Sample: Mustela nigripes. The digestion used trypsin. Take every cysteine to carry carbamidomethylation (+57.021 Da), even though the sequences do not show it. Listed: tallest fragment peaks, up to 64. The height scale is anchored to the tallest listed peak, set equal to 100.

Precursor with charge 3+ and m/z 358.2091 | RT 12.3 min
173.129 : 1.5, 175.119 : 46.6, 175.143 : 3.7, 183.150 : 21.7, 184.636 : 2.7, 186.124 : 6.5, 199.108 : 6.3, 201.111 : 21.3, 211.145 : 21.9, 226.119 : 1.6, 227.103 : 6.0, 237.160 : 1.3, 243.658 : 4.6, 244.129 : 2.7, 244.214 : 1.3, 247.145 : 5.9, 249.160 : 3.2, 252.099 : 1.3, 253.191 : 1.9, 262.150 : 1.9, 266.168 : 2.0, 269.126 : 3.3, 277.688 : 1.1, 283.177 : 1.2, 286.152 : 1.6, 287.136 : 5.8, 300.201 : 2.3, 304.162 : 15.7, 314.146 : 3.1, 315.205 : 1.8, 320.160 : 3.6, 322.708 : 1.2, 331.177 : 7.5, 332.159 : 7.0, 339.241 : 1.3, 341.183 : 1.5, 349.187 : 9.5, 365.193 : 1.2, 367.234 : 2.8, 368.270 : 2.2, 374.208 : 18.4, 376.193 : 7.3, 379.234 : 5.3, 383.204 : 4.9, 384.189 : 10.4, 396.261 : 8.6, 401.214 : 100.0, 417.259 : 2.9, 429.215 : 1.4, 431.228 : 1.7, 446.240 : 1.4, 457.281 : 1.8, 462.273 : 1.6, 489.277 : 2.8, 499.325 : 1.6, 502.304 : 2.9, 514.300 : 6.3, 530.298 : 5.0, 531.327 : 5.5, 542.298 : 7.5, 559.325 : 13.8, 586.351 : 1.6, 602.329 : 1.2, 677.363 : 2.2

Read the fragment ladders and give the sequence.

Precursor m/z = 358.2091, charge = 3+, neutral mass = 1071.605 Da.

y series (read from the C-terminus; start 19.018, water plus a proton):
y1 175.119: +156.101 = R
y2 304.162: +129.043 = E
y3 401.214: +97.052 = P
y4 514.300: +113.086 = L/I
y5 677.363: +163.063 = Y
Mass difference, last y ion to MH+: 395.25 = an unresolved gap

b series | from N-terminus | start H+ (1.007):
b2 186.124: +185.117 = a gap that fits G + K (order open)
b3 283.177: +97.053 = P
b4 396.261: +113.084 = L/I
b5 559.325: +163.064 = Y

Partial sequence: <gap 185.117>PLYLPER. Read L as L or I.

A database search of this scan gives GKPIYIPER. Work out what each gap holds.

GK accounts for the 185.117 gap (calc. 185.116).
Whole peptide: calculated 1071.608 Da, measured 1071.605.

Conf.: confident
Peak labels: 175.119: y1, 304.162: y2, 401.214: y3, 201.111: y3^2, 514.300: y4, 677.363: y5, 186.124: b2, 283.177: b3, 396.261: b4, 559.325: b5, 286.152: y2-H2O, 287.136: y2-NH3, 383.204: y3-H2O, 384.189: y3-NH3, 379.234: b4-NH3, 542.298: b5-NH3, 531.327: a5, 183.150: int PI-CO, 199.108: int PE-CO, 211.145: int PI, 227.103: int PE, 339.241: int KPI, 374.208: int PIY, 502.304: int KPIY